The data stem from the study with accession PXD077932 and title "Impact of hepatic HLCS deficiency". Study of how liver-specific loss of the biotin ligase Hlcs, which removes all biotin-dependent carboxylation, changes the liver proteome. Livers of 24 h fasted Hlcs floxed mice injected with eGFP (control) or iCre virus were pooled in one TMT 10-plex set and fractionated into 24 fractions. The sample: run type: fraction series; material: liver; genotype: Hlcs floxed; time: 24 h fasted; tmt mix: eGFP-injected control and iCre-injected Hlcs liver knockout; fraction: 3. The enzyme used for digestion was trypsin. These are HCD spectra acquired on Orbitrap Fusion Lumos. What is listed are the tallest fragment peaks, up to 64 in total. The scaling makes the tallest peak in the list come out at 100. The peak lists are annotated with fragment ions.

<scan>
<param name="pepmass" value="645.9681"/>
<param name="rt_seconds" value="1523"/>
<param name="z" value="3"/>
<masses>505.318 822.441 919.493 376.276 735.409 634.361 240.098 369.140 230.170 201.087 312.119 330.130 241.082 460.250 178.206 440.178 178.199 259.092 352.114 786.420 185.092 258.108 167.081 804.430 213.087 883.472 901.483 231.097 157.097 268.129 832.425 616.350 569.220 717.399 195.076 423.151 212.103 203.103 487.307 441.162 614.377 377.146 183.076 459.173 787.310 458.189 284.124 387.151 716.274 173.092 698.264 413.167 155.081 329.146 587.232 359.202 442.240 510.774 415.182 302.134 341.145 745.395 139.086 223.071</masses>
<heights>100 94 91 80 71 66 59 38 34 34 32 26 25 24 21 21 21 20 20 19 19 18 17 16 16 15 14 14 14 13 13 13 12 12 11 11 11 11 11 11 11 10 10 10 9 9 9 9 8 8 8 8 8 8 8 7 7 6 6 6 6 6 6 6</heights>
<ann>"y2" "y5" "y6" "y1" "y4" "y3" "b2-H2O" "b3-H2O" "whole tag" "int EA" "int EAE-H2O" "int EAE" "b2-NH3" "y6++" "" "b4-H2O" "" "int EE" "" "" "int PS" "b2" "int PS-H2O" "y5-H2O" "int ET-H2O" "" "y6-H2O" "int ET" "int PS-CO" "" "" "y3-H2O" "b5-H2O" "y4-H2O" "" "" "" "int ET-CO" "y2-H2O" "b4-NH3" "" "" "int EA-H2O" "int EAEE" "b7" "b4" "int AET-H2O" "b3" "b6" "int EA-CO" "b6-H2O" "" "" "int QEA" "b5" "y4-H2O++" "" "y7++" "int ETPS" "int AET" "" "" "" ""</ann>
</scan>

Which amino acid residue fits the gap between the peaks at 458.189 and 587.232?
Gap of 129.043 observed, consistent with residue mass 129.043 for glutamate (E).

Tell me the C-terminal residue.
It is lysine (K).

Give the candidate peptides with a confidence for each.
1. EQEAEEAETPSTEEK[TMT6plex]: 0.99

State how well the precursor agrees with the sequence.
+1.5 ppm, based on a calculated m/z of 645.9671.

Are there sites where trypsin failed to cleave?
No, none.

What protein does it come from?
m7GpppX diphosphatase (Dcps, Q9DAR7), residues 13 to 27.

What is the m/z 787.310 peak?
m/z 787.310 is labelled b7, which refers to the first 7 residues (EQEAEEA), charge 1+.